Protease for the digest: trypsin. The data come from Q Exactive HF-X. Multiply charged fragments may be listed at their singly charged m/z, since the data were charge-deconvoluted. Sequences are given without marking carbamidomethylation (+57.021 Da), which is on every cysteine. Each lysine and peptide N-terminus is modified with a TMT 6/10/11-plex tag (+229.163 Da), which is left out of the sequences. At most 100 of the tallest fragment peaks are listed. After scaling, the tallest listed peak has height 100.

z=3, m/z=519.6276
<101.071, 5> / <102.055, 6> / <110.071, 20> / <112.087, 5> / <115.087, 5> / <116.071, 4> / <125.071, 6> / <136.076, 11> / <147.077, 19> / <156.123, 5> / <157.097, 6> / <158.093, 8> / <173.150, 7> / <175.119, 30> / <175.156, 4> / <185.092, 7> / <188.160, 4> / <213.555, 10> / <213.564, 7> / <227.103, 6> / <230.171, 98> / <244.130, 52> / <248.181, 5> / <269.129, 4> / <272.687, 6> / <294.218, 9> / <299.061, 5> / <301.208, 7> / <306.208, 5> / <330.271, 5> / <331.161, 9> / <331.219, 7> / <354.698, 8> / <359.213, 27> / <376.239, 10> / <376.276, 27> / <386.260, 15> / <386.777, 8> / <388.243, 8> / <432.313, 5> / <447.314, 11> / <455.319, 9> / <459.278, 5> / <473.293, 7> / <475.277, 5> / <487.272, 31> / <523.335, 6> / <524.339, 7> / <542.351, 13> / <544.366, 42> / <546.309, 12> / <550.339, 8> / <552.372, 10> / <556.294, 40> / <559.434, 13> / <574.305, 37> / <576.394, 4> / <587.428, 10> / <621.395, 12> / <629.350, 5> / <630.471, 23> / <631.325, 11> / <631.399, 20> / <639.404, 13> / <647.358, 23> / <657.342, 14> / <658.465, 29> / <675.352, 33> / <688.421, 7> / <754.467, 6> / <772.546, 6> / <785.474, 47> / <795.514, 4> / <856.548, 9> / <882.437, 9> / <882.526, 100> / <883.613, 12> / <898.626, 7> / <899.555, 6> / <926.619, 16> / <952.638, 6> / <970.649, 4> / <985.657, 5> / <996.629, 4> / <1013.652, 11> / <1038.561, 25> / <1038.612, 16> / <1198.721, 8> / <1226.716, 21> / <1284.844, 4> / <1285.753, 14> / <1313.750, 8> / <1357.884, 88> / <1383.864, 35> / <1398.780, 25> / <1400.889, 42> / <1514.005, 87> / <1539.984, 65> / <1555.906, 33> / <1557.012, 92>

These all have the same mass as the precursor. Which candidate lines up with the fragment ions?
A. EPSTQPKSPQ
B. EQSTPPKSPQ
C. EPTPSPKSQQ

B, that is, EQSTPPKSPQ. Totals of matched b and y ions: 8 for A, 12 for B and 2 for C.

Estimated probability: 99%
Fragment ions:
147.077 → y1
244.130 → y2
331.161 → y3
688.421 → y4
785.474 → y5
882.526 → y6
359.213 → b1
487.272 → b2
574.305 → b3
675.352 → b4
1226.716 → b7
1313.750 → b8
227.103 → y2-NH3
556.294 → b3-H2O
657.342 → b4-H2O
331.219 → a1
459.278 → a2
546.309 → a3
647.358 → a4
1198.721 → a7
1285.753 → a8
524.339 → PKS-H2O internal
542.351 → PKS internal
552.372 → PPK internal
639.404 → PPKS internal
101.071 → immonium Q
102.055 → immonium E
230.171 → whole tag